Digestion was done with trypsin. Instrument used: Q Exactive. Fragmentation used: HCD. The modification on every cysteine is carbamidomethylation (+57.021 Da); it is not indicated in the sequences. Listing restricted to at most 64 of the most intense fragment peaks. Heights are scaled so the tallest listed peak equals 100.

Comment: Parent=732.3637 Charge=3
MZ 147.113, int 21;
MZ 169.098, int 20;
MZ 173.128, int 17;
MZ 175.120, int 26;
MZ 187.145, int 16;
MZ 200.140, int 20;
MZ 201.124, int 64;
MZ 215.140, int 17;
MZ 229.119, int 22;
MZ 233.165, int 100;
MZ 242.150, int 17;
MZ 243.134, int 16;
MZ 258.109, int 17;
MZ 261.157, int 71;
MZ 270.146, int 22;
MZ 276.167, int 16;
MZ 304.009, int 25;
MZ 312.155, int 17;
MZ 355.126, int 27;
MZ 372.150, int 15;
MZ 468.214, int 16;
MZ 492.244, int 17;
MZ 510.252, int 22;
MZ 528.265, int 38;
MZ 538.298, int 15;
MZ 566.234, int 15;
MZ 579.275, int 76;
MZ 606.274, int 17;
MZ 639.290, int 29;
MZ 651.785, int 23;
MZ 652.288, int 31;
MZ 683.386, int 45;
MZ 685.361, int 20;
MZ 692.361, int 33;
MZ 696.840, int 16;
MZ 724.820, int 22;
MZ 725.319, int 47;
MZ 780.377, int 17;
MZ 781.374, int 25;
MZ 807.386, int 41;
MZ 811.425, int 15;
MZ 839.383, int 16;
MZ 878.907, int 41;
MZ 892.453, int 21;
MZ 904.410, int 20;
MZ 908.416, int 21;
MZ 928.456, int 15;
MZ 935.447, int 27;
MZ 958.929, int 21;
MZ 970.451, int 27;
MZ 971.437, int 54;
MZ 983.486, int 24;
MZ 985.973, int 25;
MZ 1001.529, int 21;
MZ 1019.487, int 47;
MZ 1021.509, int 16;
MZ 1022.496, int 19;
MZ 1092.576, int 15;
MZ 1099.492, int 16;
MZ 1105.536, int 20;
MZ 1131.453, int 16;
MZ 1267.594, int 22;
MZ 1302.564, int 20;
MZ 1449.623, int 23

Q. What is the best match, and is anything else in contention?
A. LSSLPTTLDPAEYDISSETR
Est. probability: 99%

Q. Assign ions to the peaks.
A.
- 579.275: y5
- 201.124: b2
- 807.386: y7
- 528.265: PTTLD internal
- 692.361: y6
- 970.451: y8
- 175.120: y1
- 270.146: b3-H2O
- 1267.594: y11
- 492.244: y4
- 173.128: a2
- 276.167: y2
- 1099.492: y9

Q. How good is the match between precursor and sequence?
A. The error is +2.3 ppm relative to the theoretical m/z of 732.3620.

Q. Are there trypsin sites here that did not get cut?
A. None.